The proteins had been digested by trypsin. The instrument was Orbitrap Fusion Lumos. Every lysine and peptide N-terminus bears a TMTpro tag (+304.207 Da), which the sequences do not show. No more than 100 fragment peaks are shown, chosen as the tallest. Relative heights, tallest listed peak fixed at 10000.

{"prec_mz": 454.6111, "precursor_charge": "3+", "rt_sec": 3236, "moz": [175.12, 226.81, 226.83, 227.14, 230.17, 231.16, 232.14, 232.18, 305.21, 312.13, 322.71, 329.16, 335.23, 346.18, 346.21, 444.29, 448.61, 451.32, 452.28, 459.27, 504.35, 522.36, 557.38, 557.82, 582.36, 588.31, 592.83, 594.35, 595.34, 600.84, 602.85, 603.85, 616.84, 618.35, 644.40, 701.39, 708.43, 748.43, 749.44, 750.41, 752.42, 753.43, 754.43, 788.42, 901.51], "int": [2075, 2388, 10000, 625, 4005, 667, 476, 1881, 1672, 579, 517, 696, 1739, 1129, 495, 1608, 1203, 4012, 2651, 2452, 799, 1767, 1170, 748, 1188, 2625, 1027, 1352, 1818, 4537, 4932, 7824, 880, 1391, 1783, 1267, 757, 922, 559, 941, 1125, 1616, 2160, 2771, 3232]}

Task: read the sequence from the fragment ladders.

The precursor sits at m/z 454.6111 with charge 3+, so the neutral mass is 1360.811 Da.

Series: y; read from: C-terminus; start: water plus a proton (19.018):
y1 175.12: +156.10 = R
y2 232.14: +57.02 = G
y3 346.18: +114.04 = N
y4 459.27: +113.09 = L/I
y5 588.31: +129.04 = E
y6 701.39: +113.08 = L/I
y7 788.42: +87.03 = S
y8 901.51: +113.09 = L/I
Step from the final y ion to the whole peptide (MH+): 460.31 = R with the terminal +304.21

Sequence matched: RLSLELNGR (theoretical mass 1360.811 Da). These steps cannot tell L from I.

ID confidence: secure
Fragment assignments: y1 (175.12); b1++ (231.16); y2 (232.14); whole tag (305.21); b3-NH3++ (322.71); y3-NH3 (329.16); y3 (346.18); precursor-H2O+++ (448.61); b5++ (452.28); y4 (459.27); b2-NH3 (557.38); y5 (588.31); b3-NH3 (644.40); y6 (701.39); y7 (788.42); y8 (901.51)